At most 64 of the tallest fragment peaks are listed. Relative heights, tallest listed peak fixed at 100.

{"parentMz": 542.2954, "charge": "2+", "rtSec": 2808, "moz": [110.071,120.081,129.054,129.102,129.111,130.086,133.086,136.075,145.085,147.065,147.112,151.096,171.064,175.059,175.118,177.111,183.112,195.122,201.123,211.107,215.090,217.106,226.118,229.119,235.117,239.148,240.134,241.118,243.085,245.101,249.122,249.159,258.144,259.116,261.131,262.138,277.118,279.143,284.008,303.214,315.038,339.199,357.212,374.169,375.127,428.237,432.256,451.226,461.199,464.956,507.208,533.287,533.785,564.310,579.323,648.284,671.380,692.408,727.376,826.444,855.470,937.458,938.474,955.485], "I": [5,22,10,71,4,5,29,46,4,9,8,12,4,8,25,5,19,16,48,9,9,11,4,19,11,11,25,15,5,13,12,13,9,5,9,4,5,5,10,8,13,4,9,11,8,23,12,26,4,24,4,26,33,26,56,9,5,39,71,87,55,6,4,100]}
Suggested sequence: KEVYLFER [0.99]
Mods: none
Calculated mass: 1082.5760 Da
Mass error: +0.2 ppm
Bond coverage: 6 of 7
Source protein: Vacuolar protein sorting-associated protein 45 (VPS45, Q9NRW7)
Residues: 47-54
Taxon: Homo sapiens
Measured neutral mass: 1082.576 Da
Order not fixed by the main ion series: F6-E7
Ions assigned: 175.12 is y(1), 451.23 is y(3), 564.31 is y(4), 727.38 is y(5), 826.44 is y(6), 955.49 is y(7), 258.14 is b(2), 357.21 is b(3), 240.13 is b(2)-H2O, 241.12 is b(2)-NH3, 339.20 is b(3)-H2O, 533.29 is p-H2O 2+, 533.79 is p-NH3 2+, 201.12 is internal-EV-CO, 211.11 is internal-EV-H2O, 229.12 is internal-EV, 249.12 is internal-FE-CO, 277.12 is internal-FE, 120.08 is imm F, 136.08 is imm Y

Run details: This one is from Homo sapiens. Fragmentation technique: HCD.